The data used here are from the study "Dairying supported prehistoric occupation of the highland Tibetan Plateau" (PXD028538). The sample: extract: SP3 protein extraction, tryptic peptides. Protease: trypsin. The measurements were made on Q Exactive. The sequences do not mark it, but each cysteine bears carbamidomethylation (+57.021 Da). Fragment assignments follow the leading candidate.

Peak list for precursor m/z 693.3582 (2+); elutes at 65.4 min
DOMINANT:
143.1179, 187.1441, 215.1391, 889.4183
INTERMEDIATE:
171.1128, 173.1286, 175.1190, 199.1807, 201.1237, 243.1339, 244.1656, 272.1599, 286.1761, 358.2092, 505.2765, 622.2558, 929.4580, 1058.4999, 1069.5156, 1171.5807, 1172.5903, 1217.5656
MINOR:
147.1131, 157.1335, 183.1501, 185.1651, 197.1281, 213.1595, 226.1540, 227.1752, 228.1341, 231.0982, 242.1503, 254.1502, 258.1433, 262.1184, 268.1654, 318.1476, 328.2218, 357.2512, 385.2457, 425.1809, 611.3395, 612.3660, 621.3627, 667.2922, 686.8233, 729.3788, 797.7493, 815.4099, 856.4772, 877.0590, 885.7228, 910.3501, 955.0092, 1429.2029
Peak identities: y1 +K (147.1131), y2 +P (244.1656), y3 +N (358.2092), y4 +F (505.2765), y6 +FY (815.4099), y7 +N (929.4580), y8 +E (1058.4999), y9 +L (1171.5807), b2 +TL (215.1391), b3 +L (328.2218), y2-18 (226.1540), b2-18 (197.1281), a2 (187.1441), internal LL-28 (199.1807), internal LL (227.1752), internal LE (243.1339), internal NF (262.1184), internal NFY (425.1809)
Plausible peptides:
1. TLLENFYFNPK | 0.99
Mods: none | Molecular formula: C67H96N14O18 | Calculated mass: 1384.7027 Da | Error: -0.6 ppm | Matched intensity: 47% | Bonds covered: 8 of 10 | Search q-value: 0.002 | Residues the ladder does not order: T1-L2, F6-Y7